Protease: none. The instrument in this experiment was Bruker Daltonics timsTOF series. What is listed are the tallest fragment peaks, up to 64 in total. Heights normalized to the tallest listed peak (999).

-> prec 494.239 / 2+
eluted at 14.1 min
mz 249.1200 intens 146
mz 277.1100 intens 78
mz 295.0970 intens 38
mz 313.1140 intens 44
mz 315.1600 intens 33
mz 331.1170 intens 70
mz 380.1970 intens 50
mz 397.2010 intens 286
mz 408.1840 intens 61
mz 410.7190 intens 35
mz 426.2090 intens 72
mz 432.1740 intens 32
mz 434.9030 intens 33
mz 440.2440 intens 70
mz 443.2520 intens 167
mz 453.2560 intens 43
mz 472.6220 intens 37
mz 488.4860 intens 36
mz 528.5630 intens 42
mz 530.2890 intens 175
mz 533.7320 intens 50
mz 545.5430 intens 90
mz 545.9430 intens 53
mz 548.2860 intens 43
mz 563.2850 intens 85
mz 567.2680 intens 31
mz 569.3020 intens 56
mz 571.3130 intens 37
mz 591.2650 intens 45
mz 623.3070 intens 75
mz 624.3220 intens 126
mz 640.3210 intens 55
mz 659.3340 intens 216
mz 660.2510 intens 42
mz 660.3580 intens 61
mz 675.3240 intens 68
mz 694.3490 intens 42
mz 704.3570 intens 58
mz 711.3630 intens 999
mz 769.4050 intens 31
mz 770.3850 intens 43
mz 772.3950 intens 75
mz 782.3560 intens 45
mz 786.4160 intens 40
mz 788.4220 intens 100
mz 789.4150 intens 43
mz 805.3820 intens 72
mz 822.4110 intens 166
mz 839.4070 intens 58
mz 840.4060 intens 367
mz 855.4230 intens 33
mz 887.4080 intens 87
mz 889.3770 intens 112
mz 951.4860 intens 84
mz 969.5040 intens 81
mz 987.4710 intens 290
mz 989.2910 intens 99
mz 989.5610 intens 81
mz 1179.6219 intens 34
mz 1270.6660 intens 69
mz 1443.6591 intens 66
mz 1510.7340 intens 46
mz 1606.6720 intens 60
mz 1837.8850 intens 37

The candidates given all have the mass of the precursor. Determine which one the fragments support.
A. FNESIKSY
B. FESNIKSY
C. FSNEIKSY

FESNIKSY, option B. The number of matched b and y ions is 3 for A, 6 for B and 3 for C.

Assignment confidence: confident
Peak identities:
397.20 → y(3)
624.32 → y(5)
711.36 → y(6)
840.41 → y(7)
277.11 → b(2)
591.27 → b(5)
694.35 → y(6)-NH3
822.41 → y(7)-H2O
249.12 → a(2)
987.47 → precursor
315.16 → int SNI
331.12 → int ESN
443.25 → int SNIK